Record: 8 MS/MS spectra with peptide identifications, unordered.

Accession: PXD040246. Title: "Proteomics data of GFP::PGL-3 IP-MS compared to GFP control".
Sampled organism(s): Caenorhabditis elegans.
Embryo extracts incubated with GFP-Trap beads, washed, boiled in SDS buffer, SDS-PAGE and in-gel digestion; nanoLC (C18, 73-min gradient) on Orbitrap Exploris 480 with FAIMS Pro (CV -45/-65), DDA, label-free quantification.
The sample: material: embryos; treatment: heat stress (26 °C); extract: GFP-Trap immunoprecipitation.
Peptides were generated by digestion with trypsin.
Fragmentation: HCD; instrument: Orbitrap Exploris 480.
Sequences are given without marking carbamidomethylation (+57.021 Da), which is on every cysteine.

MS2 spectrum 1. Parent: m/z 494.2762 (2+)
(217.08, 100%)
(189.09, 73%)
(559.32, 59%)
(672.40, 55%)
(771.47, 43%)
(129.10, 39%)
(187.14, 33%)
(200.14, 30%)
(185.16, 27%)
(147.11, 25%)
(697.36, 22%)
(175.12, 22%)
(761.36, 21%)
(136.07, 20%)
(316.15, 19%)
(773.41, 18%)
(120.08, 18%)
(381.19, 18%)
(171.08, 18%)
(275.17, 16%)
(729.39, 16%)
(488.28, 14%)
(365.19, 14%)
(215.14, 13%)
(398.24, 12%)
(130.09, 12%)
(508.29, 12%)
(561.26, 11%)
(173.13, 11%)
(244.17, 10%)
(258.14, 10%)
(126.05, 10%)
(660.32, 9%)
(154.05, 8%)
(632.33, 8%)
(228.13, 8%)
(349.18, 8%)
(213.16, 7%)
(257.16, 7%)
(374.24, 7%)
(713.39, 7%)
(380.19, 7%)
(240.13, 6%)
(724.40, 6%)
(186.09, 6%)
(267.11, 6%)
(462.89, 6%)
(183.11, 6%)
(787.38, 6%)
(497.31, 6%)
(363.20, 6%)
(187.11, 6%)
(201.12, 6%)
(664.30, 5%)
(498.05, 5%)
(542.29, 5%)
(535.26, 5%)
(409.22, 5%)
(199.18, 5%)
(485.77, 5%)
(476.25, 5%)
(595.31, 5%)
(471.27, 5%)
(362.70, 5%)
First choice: SEVIANVQK (99%)
Calculated monoisotopic mass: 986.5397 Da | Mass error: -1.8 ppm | Intensity explained: 58% | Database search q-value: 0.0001 | Order not shown by the fragments: S1-E2
Peak assignments:
147.11  y1+
275.17  y2+
374.24  y3+
488.28  y4+
559.32  y5+
672.40  y6+
771.47  y7+
217.08  b2+
316.15  b3+
713.39  b7+
129.10  y1-H2O+
130.09  y1-NH3+
257.16  y2-H2O+
258.14  y2-NH3+
542.29  y5-NH3+
189.09  a2+
485.77  p-NH3++
185.16  VI-CO internal
186.09  AN internal
200.14  VQ-CO internal
213.16  VI internal
228.13  VQ internal
398.24  VIAN internal

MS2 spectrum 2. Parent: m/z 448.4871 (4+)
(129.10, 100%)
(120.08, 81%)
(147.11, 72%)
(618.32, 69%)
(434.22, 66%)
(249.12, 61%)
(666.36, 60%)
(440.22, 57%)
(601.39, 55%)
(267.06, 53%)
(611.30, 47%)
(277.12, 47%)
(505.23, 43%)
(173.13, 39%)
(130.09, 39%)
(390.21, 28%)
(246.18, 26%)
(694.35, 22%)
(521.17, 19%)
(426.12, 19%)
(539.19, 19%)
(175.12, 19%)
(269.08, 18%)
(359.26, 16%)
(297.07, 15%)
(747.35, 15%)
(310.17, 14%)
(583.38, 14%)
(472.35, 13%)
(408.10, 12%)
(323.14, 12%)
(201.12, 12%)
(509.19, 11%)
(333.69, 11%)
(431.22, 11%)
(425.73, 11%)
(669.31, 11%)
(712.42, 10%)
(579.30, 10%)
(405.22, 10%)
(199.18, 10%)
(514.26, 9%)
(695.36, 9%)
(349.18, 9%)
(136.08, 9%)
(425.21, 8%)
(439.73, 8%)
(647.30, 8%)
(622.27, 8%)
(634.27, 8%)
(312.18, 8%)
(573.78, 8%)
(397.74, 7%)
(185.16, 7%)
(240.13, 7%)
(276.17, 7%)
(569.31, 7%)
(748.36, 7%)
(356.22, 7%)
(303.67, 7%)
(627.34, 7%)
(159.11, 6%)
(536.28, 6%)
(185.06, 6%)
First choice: ANHPTLTDFKPSAVHR (90%)
Calculated monoisotopic mass: 1789.9224 Da | Mass error: -1.7 ppm | Intensity explained: 15% | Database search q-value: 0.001 | Order not shown by the fragments: A1-H3, P4-L6, T7-F9, S12-V14
Peak assignments:
175.12  y1+
312.18  y2+
569.31  y5+
666.36  y6+
333.69  y6++
397.74  y7++
579.30  y10++
323.14  b3+
120.08  Imm-F

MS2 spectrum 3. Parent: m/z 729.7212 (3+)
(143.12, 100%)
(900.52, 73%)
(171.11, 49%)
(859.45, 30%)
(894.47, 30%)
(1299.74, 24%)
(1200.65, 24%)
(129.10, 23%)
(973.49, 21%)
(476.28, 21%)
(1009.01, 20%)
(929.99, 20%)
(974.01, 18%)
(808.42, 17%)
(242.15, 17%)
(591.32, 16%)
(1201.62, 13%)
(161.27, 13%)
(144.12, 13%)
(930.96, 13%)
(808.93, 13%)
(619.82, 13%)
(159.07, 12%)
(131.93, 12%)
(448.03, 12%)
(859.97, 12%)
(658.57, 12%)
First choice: GIASAATCGVVDGKPIVDLTSR (90%)
Calculated monoisotopic mass: 2186.1365 Da | Mass error: +2.4 ppm | Intensity explained: 71% | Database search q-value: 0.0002 | Order not shown by the fragments: G1-I2, A6-T7, C8-V10, D12-K14, P15-V17, L19-R22
Peak assignments:
476.28  y4+
591.32  y5+
900.52  y8+
1200.65  y11+
1299.74  y12+
808.42  y15++
894.47  y17++
929.99  y18++
973.49  y19++
1009.01  y20++
171.11  b2+
242.15  b3+
143.12  a2+
159.07  AS internal
144.12  a2+ M+1

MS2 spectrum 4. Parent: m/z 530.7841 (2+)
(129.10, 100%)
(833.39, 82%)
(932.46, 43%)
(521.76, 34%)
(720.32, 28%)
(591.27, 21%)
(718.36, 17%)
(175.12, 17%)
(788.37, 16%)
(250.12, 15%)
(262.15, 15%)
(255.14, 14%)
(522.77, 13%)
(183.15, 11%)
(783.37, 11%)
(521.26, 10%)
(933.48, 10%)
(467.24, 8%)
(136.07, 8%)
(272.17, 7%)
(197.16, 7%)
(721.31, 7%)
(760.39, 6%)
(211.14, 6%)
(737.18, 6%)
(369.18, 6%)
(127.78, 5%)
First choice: KVLEAEESR (99%)
Calculated monoisotopic mass: 1059.5560 Da | Mass error: -2.3 ppm | Intensity explained: 40% | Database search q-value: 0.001 | Order not shown by the fragments: A5-E7
Peak assignments:
175.12  y1+
262.15  y2+
591.27  y5+
720.32  y6+
833.39  y7+
932.46  y8+
211.14  b2-NH3+

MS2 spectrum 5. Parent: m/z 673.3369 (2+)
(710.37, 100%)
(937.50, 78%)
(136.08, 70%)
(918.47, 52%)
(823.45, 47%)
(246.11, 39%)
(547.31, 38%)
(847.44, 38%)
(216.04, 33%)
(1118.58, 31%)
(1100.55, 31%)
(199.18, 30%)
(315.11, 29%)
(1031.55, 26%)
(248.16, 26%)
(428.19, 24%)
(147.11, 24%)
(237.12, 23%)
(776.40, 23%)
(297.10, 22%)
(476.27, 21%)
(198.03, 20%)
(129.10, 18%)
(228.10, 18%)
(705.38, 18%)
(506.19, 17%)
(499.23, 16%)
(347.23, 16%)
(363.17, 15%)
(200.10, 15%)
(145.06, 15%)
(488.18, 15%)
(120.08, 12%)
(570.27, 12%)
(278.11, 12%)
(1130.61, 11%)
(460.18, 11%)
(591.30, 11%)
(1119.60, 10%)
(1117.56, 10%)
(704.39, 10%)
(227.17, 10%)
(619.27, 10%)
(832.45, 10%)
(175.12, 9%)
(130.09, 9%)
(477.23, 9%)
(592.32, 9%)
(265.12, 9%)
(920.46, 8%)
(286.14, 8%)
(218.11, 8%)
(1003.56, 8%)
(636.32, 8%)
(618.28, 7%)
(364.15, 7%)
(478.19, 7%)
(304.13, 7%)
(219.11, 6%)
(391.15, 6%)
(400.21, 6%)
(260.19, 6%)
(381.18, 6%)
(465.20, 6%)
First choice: SGTYNLYAEVTK (99%)
Calculated monoisotopic mass: 1344.6561 Da | Mass error: +2.3 ppm | Intensity explained: 51% | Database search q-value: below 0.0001 | Order not shown by the fragments: S1-G2
Peak assignments:
147.11  y1+
248.16  y2+
347.23  y3+
476.27  y4+
547.31  y5+
710.37  y6+
823.45  y7+
937.50  y8+
1100.55  y9+
145.06  b2+
246.11  b3+
129.10  y1-H2O+
130.09  y1-NH3+
920.46  y8-NH3+
228.10  b3-H2O+
506.19  b5-NH3+
619.27  b6-NH3+
218.11  a3+
237.12  TY-CO internal
265.12  TY internal
278.11  YN internal
364.15  YAE internal
136.08  Imm-Y

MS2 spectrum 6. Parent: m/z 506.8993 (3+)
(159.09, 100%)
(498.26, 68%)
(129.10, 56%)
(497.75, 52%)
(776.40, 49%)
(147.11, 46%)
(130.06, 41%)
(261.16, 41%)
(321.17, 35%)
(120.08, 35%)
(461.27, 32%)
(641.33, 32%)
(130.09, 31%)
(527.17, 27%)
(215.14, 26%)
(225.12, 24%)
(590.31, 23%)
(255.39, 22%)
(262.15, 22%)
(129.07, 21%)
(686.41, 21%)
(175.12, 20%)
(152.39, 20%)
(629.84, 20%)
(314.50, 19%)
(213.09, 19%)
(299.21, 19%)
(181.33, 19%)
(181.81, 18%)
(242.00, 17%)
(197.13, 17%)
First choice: QQDGDAQWETVNK (90%)
Calculated monoisotopic mass: 1517.6746 Da | Mass error: +0.9 ppm | Intensity explained: 41% | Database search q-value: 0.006 | Order not shown by the fragments: Q1-Q7, T10-V11
Peak assignments:
147.11  y1+
261.16  y2+
461.27  y4+
590.31  y5+
776.40  y6+
129.10  y1-H2O+
130.09  y1-NH3+
527.17  b5-NH3+
159.09  Imm-W

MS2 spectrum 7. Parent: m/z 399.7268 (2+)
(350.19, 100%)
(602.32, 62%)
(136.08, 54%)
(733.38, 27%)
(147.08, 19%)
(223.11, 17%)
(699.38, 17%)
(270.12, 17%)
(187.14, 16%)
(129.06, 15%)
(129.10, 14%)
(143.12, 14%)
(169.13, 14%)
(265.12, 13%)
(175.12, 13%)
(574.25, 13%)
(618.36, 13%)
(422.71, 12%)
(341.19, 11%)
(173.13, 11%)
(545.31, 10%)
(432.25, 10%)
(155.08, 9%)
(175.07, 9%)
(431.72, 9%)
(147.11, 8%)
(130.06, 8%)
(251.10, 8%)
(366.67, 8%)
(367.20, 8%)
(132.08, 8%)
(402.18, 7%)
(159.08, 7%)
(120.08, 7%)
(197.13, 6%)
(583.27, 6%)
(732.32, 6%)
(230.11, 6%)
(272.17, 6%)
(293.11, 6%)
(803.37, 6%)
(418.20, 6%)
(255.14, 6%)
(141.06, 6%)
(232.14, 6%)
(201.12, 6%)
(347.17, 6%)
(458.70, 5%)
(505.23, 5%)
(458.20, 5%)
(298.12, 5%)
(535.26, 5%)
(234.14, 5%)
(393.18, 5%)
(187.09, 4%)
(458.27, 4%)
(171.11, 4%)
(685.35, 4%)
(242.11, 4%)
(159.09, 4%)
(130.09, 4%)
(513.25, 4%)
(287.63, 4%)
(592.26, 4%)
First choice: VPGSSVPR (99%)
Calculated monoisotopic mass: 797.4396 Da | Mass error: -0.6 ppm | Intensity explained: 32% | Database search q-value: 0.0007 | Order not shown by the fragments: S5-V6
Peak assignments:
175.12  y1+
272.17  y2+
458.27  y4+
545.31  y5+
602.32  y6+
699.38  y7+
350.19  y7++
197.13  b2+
255.14  y2-NH3+
169.13  a2+

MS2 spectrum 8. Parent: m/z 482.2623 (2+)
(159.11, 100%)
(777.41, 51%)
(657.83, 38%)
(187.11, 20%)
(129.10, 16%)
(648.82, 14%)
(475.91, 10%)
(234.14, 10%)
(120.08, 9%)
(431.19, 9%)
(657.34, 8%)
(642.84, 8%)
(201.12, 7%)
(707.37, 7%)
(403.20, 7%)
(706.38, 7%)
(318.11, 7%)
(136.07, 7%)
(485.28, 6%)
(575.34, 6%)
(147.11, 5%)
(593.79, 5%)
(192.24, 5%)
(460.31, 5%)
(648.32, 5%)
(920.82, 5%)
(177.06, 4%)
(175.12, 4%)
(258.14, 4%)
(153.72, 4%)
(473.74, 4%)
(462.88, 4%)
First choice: SVAMDILSK (99%)
Calculated monoisotopic mass: 962.5107 Da | Mass error: -0.6 ppm | Intensity explained: 62% | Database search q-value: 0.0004 | Order not shown by the fragments: S1-V2
Peak assignments:
147.11  y1+
234.14  y2+
460.31  y4+
575.34  y5+
706.38  y6+
777.41  y7+
187.11  b2+
258.14  b3+
129.10  y1-H2O+
159.11  a2+
473.74  p-NH3++
201.12  LS internal
318.11  AMD internal
431.19  AMDI internal